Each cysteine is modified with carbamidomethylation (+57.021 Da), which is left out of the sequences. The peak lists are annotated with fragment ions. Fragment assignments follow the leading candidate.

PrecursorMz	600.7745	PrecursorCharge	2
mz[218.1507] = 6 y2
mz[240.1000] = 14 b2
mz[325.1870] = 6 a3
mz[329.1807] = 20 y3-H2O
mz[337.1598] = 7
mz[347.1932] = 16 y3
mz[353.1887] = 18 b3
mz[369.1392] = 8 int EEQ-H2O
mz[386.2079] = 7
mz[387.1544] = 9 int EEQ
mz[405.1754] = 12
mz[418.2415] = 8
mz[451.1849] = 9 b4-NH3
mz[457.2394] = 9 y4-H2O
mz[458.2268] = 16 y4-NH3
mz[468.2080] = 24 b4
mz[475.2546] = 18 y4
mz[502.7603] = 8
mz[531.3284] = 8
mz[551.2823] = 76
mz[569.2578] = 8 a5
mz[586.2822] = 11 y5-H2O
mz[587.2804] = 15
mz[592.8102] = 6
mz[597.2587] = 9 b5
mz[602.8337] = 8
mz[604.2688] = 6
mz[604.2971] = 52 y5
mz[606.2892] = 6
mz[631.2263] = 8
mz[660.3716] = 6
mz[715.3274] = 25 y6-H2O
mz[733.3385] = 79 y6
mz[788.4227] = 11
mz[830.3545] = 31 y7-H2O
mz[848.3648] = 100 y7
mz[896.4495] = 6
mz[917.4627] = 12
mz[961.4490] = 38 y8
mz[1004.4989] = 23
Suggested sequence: [-18.0106]-EQLDEEQEAK
Match confidence: leaning
Neutral mass: 1199.534 Da

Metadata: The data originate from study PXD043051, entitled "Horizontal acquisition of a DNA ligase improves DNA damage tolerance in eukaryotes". The sample originates from Adineta vaga. Experimental condition: material: whole animal soluble protein extract. Digestion of the proteins employed trypsin. Instrument of acquisition: timsTOF Pro.